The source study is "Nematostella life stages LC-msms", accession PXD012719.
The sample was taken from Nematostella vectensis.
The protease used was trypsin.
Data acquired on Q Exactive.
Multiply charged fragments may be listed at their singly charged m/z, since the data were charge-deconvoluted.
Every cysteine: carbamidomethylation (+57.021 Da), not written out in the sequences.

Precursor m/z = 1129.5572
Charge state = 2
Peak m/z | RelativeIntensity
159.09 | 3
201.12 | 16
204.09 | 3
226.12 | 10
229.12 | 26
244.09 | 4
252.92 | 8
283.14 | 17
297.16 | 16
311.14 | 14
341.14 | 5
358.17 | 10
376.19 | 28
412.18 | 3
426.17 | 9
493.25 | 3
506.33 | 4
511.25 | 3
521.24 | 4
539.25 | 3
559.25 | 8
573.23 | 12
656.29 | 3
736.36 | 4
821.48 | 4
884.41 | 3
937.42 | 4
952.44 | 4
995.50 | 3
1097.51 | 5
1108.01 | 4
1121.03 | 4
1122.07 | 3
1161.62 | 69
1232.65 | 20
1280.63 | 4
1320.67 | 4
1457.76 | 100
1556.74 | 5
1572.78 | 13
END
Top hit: EVFYFDPQAPQDSLDFVIK, probability 99%
Chemical formula: C107H152N22O32; Calculated mass: 2257.0943 Da; Bond coverage: 9 of 18; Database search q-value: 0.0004; Precursor neutral mass: 2257.100 Da; Order taken from the database: E1-V2, P7-Q8, P10-D12, S13-D15, F16-K19
Peak annotations: 201.12 [a2], 226.12 [int(PQ)], 229.12 [b2], 244.09 [int(QD)], 283.14 [int(FY-CO)], 297.16 [int(PQA)], 311.14 [int(FY)], 341.14 [int(DPQ)], 358.17 [b3-H2O], 376.19 [b3], 412.18 [int(DPQA)], 426.17 [int(YFD)], 506.33 [y4], 511.25 [a4], 521.24 [b4-H2O], 539.25 [b4], 573.23 [int(FYFD)], 656.29 [int(PQDSLD)], 821.48 [y7], 1121.03 [precursor-NH3++], 1161.62 [y10], 1232.65 [y11], 1457.76 [y13], 1572.78 [y14]